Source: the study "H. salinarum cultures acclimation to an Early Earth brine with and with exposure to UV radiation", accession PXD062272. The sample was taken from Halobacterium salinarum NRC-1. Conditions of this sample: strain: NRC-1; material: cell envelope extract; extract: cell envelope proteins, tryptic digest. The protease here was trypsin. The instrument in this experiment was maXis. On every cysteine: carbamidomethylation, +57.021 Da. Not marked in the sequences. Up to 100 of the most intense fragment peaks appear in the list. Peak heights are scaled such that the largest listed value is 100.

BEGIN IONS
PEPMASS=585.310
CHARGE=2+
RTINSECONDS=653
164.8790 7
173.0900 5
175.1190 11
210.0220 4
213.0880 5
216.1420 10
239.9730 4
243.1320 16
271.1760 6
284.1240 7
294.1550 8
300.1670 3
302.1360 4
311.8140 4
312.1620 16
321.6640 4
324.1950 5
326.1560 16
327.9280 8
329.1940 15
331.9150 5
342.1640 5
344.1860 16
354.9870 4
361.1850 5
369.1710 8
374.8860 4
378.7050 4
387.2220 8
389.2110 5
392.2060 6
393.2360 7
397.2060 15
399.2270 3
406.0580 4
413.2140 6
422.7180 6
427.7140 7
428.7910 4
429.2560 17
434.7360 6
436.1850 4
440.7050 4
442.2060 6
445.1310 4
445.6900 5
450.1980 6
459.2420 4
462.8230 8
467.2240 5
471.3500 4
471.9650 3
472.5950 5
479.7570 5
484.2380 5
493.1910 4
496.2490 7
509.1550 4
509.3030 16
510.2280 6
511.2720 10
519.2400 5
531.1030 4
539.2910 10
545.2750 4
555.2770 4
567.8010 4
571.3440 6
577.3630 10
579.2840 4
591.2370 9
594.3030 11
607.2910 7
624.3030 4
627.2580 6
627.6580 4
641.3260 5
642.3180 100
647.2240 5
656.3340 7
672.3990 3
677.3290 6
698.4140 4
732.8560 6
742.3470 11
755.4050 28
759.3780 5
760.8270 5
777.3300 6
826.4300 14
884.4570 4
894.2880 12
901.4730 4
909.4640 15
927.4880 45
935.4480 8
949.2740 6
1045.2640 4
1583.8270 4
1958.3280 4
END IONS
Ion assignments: 175.1190 = y1 +R, 329.1940 = y3 +GP, 545.2750 = y5 +SE, 642.3180 = y6 +P, 321.6640 = y6 2+, 755.4050 = y7 +L, 826.4300 = y8 +A, 927.4880 = y9 +T, 243.1320 = b2 +LE, 344.1860 = b3 +T, 312.1620 = y3-NH3, 624.3030 = y6-H2O, 909.4640 = y9-H2O, 397.2060 = b4-H2O, 284.1240 = int EGP, 302.1360 = int ETA
Proposed peptides:
1. LETALPSEGPR, 0.99
Calculated monoisotopic mass: 1168.6088 Da; Intensity explained: 38%; Cleavages seen: 7 of 10; Source protein: ABC-type transport system periplasmicsubstrate-binding protein (VNG_2549C, Q9HMG8); Residues the ladder does not order: L1-E2, S7-E8, G9-P10